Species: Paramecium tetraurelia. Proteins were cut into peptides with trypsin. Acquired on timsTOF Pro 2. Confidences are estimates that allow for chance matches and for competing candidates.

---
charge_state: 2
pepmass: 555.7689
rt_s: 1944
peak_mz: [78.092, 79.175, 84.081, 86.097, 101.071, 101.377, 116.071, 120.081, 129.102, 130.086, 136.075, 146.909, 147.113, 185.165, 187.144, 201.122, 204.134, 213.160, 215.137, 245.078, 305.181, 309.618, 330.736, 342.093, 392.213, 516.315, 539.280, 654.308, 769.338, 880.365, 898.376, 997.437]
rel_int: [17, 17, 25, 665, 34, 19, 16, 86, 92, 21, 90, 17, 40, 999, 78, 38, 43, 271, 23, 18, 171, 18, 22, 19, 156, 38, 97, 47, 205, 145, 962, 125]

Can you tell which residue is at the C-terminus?
The residue is lysine (K).

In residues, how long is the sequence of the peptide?
Residue count: 10.

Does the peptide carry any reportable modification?
The answer is no.

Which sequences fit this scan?
LVEDDFSTGK - secure

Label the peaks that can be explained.
- 84.081: imm. K-NH3
- 86.097: imm. L/I
- 120.081: imm. F
- 129.102: y1-H2O
- 130.086: y1-NH3
- 147.113: y1
- 185.165: a2
- 204.134: y2
- 213.160: b2
- 245.078: int. ED
- 305.181: y3
- 392.213: y4
- 539.280: y5
- 654.308: y6
- 769.338: y7
- 880.365: y8-H2O
- 898.376: y8
- 997.437: y9

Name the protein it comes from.
Chromosome undetermined scaffold_52, whole genome shotgun sequence (KdC1, Q3SE02), residues 23 to 32.

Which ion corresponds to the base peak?
The peak at m/z 185.165 belongs to a2, i.e. the first 2 residues (LV), charge 1+, minus CO.

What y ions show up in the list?
y1, y2, y3, y4, y5, y6, y7, y8 and y9.